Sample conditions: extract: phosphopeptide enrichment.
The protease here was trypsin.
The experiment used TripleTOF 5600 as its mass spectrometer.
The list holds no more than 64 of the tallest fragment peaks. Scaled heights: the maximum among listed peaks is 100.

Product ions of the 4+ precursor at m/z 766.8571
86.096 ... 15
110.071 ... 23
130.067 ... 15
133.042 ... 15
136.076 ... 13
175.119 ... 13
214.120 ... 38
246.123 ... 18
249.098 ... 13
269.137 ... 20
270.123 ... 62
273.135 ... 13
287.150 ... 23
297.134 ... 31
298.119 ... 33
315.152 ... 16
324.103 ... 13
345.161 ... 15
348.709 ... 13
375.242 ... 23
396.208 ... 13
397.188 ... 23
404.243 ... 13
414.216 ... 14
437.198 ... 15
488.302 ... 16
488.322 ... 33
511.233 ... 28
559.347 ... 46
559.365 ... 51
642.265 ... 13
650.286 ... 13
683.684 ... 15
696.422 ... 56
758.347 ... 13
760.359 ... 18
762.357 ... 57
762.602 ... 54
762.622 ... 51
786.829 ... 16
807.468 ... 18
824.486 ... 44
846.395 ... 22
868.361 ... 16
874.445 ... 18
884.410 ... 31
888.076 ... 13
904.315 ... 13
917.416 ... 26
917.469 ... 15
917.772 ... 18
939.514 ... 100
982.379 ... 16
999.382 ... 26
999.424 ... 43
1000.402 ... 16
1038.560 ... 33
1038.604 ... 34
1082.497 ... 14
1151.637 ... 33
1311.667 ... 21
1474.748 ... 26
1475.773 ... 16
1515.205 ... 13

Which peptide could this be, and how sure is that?
QWVNMQDDYHC[Carbamidomethyl]IYC[Carbamidomethyl]IVDQHAITVR
ID confidence: very high, 99%
Competing matches: nothing close

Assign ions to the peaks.
L/I immonium = 86.096; H immonium = 110.071; Y immonium = 136.076; y1 = 175.119; int VN = 214.120; a2 = 287.150; b2-H2O = 297.134; b2-NH3 = 298.119; b2 = 315.152; int YC[Carbamidomethyl] = 324.103; int VNM = 345.161; y6++ = 348.709; y3 = 375.242; b3-H2O = 396.208; b3-NH3 = 397.188; b3 = 414.216; y4 = 488.322; b4-NH3 = 511.233; y5 = 559.365; b5-NH3 = 642.265; y6 = 696.422; precursor-H2O++++ = 762.357; precursor-NH3++++ = 762.602; b12-H2O++ = 786.829; y7-NH3 = 807.468; y7 = 824.486; y20+++ = 846.395; b13-H2O++ = 868.361; y14++ = 874.445; y21+++ = 884.410; y22+++ = 917.416; y8 = 939.514; b8-H2O = 999.382; b8-NH3 = 1000.402; y9 = 1038.560; y10 = 1151.637; y11 = 1311.667; y12 = 1474.748

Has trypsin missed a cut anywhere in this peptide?
There are none.